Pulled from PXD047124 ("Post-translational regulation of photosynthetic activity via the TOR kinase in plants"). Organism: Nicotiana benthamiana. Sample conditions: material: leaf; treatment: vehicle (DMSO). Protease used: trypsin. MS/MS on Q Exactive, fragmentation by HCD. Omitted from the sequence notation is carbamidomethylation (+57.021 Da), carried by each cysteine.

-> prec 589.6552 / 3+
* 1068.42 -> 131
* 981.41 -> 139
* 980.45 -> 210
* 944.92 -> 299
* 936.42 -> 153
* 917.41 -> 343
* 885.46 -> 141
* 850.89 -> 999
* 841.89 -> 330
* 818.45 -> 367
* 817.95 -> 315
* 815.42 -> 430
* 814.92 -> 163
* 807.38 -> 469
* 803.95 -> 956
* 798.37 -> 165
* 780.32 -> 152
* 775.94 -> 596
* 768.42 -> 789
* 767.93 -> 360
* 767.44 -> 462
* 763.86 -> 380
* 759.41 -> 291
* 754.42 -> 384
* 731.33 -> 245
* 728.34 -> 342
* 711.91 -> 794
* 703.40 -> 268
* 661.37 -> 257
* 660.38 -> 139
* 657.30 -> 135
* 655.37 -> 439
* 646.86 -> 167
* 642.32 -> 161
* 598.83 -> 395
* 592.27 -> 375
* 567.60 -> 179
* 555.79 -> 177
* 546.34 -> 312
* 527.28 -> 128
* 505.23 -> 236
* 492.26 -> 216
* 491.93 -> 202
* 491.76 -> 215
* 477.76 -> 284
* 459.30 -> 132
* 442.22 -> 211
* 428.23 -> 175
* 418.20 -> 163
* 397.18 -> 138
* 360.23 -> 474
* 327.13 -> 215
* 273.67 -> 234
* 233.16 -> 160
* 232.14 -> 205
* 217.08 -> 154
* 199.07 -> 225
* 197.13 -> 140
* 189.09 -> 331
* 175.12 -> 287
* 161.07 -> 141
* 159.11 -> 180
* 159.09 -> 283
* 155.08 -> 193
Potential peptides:
1. DTQLIPIRRPGSNSVN | 0.90
Modifications: none | Calculated mass: 1765.9435 Da | Explained intensity: 29% | Cleavages seen: 6 of 15 | Measured neutral mass: 1765.944 Da
Marked peaks: y13++ 711.91, b14++ 768.42, y14++ 775.94, y12++ 655.37, y11++ 598.83, b15++ M+1 818.45, a2+ 189.09, b15++ 817.95, b14-H2O++ 759.41, y13-NH3++ 703.40, b2-H2O+ 199.07, b3-H2O+ 327.13, y12-NH3++ 646.86, b2+ 217.08